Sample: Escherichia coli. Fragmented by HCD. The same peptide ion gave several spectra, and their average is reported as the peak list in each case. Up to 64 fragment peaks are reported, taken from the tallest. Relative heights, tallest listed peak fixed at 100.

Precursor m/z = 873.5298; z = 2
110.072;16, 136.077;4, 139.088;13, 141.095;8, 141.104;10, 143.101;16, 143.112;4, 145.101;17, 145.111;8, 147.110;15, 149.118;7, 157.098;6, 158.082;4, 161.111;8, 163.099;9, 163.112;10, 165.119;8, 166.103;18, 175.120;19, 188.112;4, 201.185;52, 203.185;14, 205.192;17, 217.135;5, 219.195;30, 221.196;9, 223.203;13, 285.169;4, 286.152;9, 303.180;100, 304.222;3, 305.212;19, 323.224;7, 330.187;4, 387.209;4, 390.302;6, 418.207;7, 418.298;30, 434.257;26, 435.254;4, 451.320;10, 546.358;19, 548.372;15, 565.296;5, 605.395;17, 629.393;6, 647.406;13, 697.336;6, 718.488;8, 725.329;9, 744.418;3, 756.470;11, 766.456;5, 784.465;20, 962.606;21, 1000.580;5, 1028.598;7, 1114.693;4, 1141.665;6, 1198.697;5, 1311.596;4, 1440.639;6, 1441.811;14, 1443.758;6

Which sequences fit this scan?
1. (+304.21)-LQTHPFLGPK(+304.21) - confident

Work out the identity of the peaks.
* 418.30 = b1+
* 962.61 = y6+
* 784.47 = b4+
* 305.21 = whole tag
* 546.36 = b2+
* 605.40 = y3+
* 110.07 = immonium H
* 548.37 = y2+
* 647.41 = b3+
* 756.47 = a4+
* 451.32 = y1+
* 718.49 = y4+
* 1028.60 = b6+
* 390.30 = a1+
* 629.39 = b3-H2O+
* 1141.67 = b7+
* 766.46 = b4-H2O+
* 1198.70 = b8+
* 1000.58 = a6+

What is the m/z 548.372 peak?
What appears at m/z 548.372 is y2+, namely the last 2 residues (PK), charge 1+.

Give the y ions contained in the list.
y1, y2, y3, y4 and y6.

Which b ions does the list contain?
b1, b2, b3, b4, b6, b7 and b8.